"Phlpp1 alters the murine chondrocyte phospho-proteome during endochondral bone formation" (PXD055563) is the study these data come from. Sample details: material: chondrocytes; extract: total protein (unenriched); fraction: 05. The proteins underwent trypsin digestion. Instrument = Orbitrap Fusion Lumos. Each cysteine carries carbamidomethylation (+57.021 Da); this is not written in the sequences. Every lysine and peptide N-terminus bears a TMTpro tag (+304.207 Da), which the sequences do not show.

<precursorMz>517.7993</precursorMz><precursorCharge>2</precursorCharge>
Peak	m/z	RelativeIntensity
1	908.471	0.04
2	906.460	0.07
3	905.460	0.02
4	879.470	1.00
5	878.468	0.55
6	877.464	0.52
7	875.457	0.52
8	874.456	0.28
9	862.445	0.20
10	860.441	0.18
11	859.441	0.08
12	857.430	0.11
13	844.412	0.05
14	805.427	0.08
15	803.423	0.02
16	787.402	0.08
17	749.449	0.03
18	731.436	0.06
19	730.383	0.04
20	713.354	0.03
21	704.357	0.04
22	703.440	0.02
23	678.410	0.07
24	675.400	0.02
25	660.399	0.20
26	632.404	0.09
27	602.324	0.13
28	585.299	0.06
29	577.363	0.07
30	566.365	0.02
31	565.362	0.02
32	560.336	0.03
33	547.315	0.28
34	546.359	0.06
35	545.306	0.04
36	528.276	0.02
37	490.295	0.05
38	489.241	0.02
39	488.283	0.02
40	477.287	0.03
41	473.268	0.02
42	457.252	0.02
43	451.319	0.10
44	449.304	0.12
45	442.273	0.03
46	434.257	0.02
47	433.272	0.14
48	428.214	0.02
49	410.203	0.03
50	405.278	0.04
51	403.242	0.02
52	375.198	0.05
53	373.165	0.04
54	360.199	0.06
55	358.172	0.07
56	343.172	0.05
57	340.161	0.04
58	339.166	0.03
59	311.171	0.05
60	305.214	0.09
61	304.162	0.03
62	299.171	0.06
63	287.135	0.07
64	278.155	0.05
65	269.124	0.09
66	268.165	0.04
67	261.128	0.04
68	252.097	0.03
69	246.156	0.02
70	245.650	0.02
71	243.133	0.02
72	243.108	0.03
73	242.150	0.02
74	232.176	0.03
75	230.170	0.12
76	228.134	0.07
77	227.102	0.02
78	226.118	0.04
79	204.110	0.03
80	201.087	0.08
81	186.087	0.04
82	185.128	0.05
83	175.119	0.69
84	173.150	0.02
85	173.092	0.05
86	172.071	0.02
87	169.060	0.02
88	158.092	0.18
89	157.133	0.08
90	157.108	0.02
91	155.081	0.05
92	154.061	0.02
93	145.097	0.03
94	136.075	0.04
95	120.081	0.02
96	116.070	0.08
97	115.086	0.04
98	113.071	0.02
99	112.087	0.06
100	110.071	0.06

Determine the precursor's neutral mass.
The calculation (m/z − 1.00728) × 2 returns 1033.584 Da.

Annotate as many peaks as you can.
y1 +R at 175.119, y2 +E at 304.162, y3 +A at 375.198, y4 +L at 488.283, y5 +G at 545.306, y6 +G at 602.324, b1 +Q at 433.272, b2 +G at 490.295, b3 +G at 547.315, b4 +L at 660.399, b5 +A at 731.436, y1-H2O at 157.108, y1-NH3 at 158.092, y2-NH3 at 287.135, y3-NH3 at 358.172, y5-NH3 at 528.276, y6-NH3 at 585.299, b2-NH3 at 473.268, a1 at 405.278, a4 at 632.404, a5 at 703.440, GGL internal at 228.134, GLA internal at 242.150, GGLA internal at 299.171, imm. R-NH3 at 112.087, whole tag at 305.214

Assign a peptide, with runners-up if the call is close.
QGGLAER (secure, 99%)

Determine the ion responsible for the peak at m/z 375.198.
m/z 375.198: y3, the last 3 residues (AER), charge 1+.

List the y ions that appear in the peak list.
y1, y2, y3, y4, y5 and y6.

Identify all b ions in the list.
b1, b2, b3, b4 and b5.